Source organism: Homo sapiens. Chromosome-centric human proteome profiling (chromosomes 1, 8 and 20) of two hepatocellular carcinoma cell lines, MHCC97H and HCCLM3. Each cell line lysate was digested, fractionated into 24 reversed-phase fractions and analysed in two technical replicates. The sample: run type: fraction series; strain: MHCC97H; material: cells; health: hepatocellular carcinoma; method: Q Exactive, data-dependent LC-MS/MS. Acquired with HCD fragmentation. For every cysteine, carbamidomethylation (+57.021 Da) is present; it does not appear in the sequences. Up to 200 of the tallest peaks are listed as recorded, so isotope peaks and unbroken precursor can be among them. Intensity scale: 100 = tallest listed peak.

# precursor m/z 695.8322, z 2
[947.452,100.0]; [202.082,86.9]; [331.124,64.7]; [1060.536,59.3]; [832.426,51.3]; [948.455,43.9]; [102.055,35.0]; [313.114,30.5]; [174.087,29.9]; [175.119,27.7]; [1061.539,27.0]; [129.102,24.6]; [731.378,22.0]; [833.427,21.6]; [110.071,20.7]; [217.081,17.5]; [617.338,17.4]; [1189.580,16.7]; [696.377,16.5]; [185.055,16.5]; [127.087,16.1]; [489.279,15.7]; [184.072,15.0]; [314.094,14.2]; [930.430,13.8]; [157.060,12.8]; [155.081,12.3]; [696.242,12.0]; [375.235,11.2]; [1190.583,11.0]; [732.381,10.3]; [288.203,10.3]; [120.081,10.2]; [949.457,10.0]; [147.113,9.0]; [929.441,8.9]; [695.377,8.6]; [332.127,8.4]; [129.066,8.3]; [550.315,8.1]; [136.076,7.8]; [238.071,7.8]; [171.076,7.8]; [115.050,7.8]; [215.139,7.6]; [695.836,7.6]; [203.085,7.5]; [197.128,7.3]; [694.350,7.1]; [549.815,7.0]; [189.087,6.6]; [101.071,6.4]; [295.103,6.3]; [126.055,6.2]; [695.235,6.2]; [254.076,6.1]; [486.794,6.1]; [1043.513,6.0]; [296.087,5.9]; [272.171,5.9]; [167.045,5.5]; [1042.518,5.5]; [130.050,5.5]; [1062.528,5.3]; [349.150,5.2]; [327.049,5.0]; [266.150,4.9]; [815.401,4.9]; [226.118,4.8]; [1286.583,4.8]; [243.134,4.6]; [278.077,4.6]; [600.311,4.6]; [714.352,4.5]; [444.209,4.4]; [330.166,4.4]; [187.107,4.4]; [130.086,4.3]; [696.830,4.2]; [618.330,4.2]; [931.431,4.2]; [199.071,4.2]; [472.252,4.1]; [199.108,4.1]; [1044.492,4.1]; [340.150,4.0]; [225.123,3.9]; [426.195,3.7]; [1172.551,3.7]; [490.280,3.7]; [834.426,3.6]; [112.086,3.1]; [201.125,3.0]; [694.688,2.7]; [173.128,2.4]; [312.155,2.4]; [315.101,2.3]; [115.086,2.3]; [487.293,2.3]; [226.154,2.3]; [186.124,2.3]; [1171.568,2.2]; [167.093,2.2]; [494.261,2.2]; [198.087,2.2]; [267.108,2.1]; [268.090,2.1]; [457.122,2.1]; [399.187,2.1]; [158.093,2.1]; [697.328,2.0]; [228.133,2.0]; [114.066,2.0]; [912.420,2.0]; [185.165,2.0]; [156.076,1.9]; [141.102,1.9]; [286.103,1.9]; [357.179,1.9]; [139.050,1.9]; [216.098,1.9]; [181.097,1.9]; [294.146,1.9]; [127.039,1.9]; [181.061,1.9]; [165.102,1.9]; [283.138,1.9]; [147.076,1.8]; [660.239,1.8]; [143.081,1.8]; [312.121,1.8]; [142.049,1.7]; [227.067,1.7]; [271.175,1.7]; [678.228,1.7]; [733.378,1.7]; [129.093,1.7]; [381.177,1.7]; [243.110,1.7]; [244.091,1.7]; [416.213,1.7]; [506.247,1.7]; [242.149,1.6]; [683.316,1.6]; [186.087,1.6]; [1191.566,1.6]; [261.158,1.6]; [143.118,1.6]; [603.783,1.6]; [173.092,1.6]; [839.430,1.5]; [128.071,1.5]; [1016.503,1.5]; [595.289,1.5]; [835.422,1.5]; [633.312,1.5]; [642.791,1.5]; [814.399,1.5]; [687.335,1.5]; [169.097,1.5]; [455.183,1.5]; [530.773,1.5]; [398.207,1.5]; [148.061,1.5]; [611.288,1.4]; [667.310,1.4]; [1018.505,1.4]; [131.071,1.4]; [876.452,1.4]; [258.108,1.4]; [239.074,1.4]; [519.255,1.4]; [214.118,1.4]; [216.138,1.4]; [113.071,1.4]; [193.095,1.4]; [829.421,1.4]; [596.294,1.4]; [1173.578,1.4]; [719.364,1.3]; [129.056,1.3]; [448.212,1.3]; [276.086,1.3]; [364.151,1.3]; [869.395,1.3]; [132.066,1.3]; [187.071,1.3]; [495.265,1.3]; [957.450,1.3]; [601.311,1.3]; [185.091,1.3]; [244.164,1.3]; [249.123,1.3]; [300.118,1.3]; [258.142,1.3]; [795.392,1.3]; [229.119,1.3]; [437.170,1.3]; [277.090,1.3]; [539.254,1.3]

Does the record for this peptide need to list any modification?
None.

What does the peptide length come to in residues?
12 residues in total.

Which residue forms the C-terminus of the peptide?
Arginine [R].

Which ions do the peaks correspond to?
175.119 is y1 +R, 288.203 is y2 +L, 375.235 is y3 +S, 489.279 is y4 +N, 617.338 is y5 +Q, 731.378 is y6 +N, 832.426 is y7 +T, 947.452 is y8 +D, 1060.536 is y9 +I, 530.773 is y9²⁺, 1189.580 is y10 +E, 595.289 is y10²⁺, 202.082 is b2 +NS, 331.124 is b3 +E, 444.209 is b4 +I, 158.093 is y1-NH3, 271.175 is y2-NH3, 472.252 is y4-NH3, 600.311 is y5-NH3, 714.352 is y6-NH3, 815.401 is y7-NH3, 929.441 is y8-H2O, 930.430 is y8-NH3, 1042.518 is y9-H2O, 1043.513 is y9-NH3, 1171.568 is y10-H2O, 1172.551 is y10-NH3, 184.072 is b2-H2O, 185.055 is b2-NH3, 313.114 is b3-H2O, 314.094 is b3-NH3, 426.195 is b4-H2O, 174.087 is a2, 416.213 is a4, 695.836 is precursor²⁺, 173.128 is SL-CO internal, 189.087 is SE-CO internal, 198.087 is TN-H2O internal, 199.071 is SE-H2O internal, 201.125 is SL internal, 215.139 is EI-CO internal, 216.098 is TN internal, 217.081 is SE internal, 225.123 is EI-H2O internal, 229.119 is ID internal, 243.110 is NQ internal, 243.134 is EI internal, 312.155 is SEI-H2O internal, 330.166 is SEI internal, 101.071 is imm Q, 102.055 is imm E, 112.086 is imm R-NH3, 203.085 is b2 M+1, 315.101 is b3-NH3 M+1, 332.127 is b3 M+1, 490.280 is y4 M+1, 601.311 is y5-NH3 M+1, 732.381 is y6 M+1, 733.378 is y6 M+2, 833.427 is y7 M+1, 834.426 is y7 M+2, 835.422 is y7 M+3, 931.431 is y8-NH3 M+1, 948.455 is y8 M+1, 949.457 is y8 M+2, 1061.539 is y9 M+1, 1190.583 is y10 M+1

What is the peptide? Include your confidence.
NSEIDTNQNSLR (high)

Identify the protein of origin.
Disabled homolog 2 (DAB2, P98082), residues 240 to 251.

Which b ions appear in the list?
b2, b3 and b4.

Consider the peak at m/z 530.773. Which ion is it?
The ion at m/z 530.773 is y9²⁺, corresponding to the last 9 residues (IDTNQNSLR), charge 2+.

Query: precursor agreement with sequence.
The calculated m/z equals 695.8315; accordingly, the error equals +1.0 ppm.